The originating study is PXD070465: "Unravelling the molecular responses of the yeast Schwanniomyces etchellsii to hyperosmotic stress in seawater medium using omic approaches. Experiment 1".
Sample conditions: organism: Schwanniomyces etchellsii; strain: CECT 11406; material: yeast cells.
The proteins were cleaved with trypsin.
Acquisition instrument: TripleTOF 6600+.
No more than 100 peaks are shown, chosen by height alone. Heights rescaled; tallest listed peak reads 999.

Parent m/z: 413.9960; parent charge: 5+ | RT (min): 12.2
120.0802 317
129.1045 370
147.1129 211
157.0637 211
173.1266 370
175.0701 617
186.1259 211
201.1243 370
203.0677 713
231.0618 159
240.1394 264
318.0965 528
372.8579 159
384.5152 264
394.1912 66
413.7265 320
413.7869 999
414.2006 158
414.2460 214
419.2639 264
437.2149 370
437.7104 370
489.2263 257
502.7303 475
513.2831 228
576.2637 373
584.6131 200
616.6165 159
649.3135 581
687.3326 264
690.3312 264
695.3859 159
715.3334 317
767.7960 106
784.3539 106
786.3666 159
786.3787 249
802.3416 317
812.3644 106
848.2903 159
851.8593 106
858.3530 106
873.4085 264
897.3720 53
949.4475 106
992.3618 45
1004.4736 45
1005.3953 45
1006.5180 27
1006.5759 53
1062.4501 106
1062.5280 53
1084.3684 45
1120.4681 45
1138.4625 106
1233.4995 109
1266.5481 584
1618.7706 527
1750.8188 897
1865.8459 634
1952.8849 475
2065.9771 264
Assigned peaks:
- 147.1129: y1
- 419.2639: y4
- 649.3135: y6
- 786.3787: y7
- 873.4085: y8
- 437.2149: y8^2
- 502.7303: y9^2
- 576.2637: y10^2
- 384.5152: y10^3
- 1266.5481: y11
- 690.3312: y12^2
- 1750.8188: y15
- 1865.8459: y16
- 1952.8849: y17
- 201.1243: b2
- 687.3326: b6
- 1062.5280: b9
- 129.1045: y1-H2O
- 1618.7706: y14-NH3
- 173.1266: a2
- 186.1259: int GK
- 203.0677: int SD
- 231.0618: int DD
- 318.0965: int SDD
- 120.0802: immonium F
Ranked matches:
#1 LSDDQKIDFMSHDDSGKK	confident
Mods: none
Molecular formula: C86H136N24O33S
Error: +0.7 ppm
Bond coverage: 12 of 17
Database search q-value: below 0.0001
Neutral mass: 2064.944 Da
Residues whose order the peaks leave open: D4-K6, S15-K17